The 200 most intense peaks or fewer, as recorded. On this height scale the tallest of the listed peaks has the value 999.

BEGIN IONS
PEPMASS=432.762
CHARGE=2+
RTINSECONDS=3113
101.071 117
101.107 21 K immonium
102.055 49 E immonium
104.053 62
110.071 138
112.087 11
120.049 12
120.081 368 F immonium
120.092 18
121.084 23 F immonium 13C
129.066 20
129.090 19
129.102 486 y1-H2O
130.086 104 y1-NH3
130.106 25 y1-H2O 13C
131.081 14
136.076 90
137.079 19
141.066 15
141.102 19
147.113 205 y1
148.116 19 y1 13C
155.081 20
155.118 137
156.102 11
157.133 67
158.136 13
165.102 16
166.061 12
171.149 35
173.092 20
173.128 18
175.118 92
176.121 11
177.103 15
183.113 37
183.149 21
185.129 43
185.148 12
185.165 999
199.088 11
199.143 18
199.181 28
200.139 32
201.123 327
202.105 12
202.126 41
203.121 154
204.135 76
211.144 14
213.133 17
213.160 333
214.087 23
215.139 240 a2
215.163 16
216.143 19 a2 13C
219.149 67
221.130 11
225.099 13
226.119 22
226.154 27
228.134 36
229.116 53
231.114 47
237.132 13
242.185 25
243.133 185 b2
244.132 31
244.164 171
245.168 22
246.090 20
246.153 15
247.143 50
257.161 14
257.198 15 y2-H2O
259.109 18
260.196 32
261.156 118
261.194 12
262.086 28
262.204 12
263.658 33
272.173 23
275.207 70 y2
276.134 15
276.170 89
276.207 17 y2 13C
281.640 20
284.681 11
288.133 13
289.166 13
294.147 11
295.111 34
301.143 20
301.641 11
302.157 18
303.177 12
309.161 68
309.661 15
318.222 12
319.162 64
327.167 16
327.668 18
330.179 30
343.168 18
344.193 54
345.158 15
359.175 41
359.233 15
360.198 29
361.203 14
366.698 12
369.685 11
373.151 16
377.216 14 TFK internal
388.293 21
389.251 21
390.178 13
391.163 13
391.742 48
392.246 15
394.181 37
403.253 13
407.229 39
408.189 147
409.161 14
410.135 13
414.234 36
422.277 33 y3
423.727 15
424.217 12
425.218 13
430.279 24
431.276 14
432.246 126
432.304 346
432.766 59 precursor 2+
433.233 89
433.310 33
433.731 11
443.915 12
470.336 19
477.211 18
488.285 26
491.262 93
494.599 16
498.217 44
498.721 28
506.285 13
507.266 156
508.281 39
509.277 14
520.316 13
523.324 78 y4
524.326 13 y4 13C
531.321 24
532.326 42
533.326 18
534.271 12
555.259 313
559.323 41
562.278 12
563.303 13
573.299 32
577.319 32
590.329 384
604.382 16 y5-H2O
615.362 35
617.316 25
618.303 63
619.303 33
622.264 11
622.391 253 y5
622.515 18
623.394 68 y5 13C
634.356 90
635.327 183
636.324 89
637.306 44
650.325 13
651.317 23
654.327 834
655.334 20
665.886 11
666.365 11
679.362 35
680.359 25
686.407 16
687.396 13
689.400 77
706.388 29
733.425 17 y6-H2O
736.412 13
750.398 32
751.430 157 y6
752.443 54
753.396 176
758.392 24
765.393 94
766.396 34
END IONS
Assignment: LEVTFKK
Probability: 90%
Molecular formula: C41H69N9O11
Explained intensity: 21%
Specificity: one end was not made by the enzyme
Order not shown by the fragments: none

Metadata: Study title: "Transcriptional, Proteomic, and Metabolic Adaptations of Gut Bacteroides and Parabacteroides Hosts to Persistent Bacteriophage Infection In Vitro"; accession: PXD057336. The proteins were cleaved with trypsin. The instrument was Orbitrap Exploris 480, and the fragmentation method was HCD.